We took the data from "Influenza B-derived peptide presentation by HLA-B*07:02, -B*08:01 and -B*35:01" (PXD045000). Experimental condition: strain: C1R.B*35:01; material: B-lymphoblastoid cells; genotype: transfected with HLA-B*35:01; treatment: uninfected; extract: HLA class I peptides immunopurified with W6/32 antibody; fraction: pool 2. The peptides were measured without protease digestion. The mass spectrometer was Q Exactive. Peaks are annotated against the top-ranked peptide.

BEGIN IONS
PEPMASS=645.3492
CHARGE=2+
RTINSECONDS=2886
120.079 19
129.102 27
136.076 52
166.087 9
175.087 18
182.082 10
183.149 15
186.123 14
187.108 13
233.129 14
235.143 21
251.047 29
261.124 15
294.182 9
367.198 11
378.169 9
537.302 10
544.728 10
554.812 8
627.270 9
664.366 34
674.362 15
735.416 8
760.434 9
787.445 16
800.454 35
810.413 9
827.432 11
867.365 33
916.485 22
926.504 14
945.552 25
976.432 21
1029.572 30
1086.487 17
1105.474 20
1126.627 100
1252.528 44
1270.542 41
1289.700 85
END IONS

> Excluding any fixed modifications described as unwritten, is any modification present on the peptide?
No, nothing to report.

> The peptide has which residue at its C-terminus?
Y (tyrosine).

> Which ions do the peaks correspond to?
1126.627	y10
136.076	imm Y
1029.572	y9
916.485	y8
787.445	y7
261.124	b2
674.362	y6
233.129	a2
367.198	y3
537.302	y5
182.082	y1
810.413	b7
554.812	b10^2

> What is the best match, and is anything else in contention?
YPIELHGIGKY
Confidence: high, 99%
Could also be: none

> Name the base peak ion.
m/z: 1126.627 | Ion: y10 | Description: the last 10 residues (PIELHGIGKY), charge 1+

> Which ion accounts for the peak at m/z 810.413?
m/z 810.413 is assigned as b7, that is, the first 7 residues (YPIELHG), charge 1+.